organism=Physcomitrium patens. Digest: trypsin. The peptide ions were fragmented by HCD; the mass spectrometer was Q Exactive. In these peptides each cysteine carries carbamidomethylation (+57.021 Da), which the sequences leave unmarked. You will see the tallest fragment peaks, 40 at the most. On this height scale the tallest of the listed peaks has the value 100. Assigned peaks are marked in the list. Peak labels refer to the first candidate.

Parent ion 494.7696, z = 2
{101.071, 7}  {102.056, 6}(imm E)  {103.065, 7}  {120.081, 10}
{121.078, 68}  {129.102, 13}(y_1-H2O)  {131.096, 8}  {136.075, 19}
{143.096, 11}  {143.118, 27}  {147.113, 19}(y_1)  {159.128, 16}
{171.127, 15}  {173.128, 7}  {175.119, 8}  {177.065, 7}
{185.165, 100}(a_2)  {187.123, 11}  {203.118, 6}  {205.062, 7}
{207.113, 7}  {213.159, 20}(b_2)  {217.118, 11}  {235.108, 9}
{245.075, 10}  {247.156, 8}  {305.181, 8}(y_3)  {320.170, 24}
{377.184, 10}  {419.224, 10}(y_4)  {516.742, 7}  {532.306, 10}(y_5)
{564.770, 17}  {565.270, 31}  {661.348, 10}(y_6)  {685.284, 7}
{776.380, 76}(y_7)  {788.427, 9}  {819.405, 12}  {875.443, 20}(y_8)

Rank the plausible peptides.
LVDELNSAK (99%)

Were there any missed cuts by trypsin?
There are none.